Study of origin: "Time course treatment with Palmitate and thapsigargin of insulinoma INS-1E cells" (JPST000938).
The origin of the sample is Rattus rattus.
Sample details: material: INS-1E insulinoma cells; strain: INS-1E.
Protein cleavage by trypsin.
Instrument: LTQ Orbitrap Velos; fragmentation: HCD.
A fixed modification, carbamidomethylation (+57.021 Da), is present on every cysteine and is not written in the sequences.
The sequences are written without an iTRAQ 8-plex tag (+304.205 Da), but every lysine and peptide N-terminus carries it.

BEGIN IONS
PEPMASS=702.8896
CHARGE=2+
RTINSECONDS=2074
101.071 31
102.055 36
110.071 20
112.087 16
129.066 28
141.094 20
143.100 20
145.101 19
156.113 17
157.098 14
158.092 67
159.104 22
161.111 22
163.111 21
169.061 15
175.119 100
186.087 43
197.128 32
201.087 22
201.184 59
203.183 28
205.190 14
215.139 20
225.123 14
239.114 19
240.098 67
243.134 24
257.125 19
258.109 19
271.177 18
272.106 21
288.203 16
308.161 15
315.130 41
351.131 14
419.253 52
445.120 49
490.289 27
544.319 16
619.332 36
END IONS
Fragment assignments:
175.119 → y1+
288.203 → y2+
544.319 → y4+
419.253 → b1+
490.289 → b2+
619.332 → b3+
158.092 → y1-NH3+
271.177 → y2-NH3+
101.071 → Imm-Q
102.055 → Imm-E
112.087 → Imm-R-NH3
Candidates, best first:
#1 NAELEQQLR (confidence 0.99)
Monoisotopic mass: 1403.7675 Da; Precursor error: -2.1 ppm; Matched intensity: 36%; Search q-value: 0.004; Neutral mass: 1403.765 Da; Residues the ladder does not order: L4-E5